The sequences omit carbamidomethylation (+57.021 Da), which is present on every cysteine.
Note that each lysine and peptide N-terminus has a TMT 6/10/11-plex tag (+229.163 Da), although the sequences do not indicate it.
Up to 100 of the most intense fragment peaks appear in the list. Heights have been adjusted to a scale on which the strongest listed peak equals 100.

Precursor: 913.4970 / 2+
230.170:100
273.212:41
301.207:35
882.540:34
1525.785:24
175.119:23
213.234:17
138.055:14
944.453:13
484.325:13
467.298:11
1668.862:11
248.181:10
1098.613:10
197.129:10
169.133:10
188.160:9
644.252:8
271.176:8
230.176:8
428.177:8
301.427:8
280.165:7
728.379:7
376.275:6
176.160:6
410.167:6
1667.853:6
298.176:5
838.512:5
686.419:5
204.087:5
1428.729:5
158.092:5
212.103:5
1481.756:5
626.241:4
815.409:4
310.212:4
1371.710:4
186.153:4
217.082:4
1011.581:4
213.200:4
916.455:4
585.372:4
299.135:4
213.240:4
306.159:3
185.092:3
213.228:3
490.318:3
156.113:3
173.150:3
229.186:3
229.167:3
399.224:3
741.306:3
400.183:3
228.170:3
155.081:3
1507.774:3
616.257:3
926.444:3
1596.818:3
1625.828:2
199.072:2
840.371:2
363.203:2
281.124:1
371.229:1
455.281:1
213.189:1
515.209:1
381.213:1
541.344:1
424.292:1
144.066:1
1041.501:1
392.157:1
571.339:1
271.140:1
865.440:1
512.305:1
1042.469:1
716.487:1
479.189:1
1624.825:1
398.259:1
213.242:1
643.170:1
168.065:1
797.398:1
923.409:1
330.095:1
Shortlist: {"APGGSESEPVTTPVLR": "99%"}
Modifications: only the fixed ones | Chemical formula: C76[13C]4H133N20[15N]O27 | Intensity explained: 67% | Precursor neutral mass: 1824.979 Da
Ion assignments: [(175.119, "y1 +R"), (484.325, "y4 +PVL"), (585.372, "y5 +T"), (686.419, "y6 +T"), (882.540, "y8 +PV"), (1011.581, "y9 +E"), (1098.613, "y10 +S"), (1371.710, "y13 +GSE"), (1428.729, "y14 +G"), (1525.785, "y15 +P"), (301.207, "b1 +A"), (398.259, "b2 +P"), (455.281, "b3 +G"), (512.305, "b4 +G"), (728.379, "b6 +SE"), (815.409, "b7 +S"), (944.453, "b8 +E"), (1041.501, "b9 +P"), (158.092, "y1-NH3"), (271.176, "y2-NH3"), (467.298, "y4-NH3"), (1507.774, "y15-H2O"), (797.398, "b7-H2O"), (926.444, "b8-H2O"), (273.212, "a1"), (916.455, "a8"), (155.081, "internal PG"), (169.133, "internal PV-CO"), (197.129, "internal PV"), (199.072, "internal SE-H2O"), (212.103, "internal PGG"), (217.082, "internal SE"), (280.165, "internal PVT-H2O"), (298.176, "internal PVT"), (299.135, "internal PGGS"), (310.212, "internal PVL"), (399.224, "internal PVTT"), (428.177, "internal PGGSE"), (515.209, "internal PGGSES"), (230.170, "intact tag")]

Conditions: organism=Mus musculus. Digestion protease: trypsin. Instrument used: Q Exactive HF. Fragmentation used: HCD.